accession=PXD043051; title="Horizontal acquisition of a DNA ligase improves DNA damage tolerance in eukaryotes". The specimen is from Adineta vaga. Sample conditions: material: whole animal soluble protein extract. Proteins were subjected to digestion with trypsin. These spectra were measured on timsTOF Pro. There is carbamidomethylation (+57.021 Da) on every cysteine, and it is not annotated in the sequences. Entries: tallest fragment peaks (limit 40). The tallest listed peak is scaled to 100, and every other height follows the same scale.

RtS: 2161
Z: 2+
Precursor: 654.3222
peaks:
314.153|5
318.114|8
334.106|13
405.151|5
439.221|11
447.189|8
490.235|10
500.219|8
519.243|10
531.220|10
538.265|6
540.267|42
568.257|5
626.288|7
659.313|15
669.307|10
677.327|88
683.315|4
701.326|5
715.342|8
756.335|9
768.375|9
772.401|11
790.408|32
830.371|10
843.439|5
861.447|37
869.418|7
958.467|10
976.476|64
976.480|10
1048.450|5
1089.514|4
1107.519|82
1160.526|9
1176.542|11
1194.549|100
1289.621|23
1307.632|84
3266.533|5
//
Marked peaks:
- 314.15: b3-18
- 318.11: internal-MDA
- 334.11: internal-SMD
- 439.22: y3
- 447.19: b4
- 500.22: b5-18
- 531.22: internal-HTYE
- 540.27: y4
- 659.31: y5-18
- 677.33: y5
- 768.38: b7
- 772.40: y6-18
- 790.41: y6
- 843.44: y7-18
- 861.45: y7
- 869.42: b8
- 958.47: y8-18
- 976.48: y8
- 1089.51: y9-18
- 1107.52: y9
- 1176.54: y10-18
- 1194.55: y10
- 1307.63: parent
Candidate: LSMDAIHTYEK, probability 0.99
PTMs: none
Calculated mass: 1306.6227 Da
Mass error: +5.4 ppm
Backbone bonds with an ion: 8 of 10
Measured neutral mass: 1306.630 Da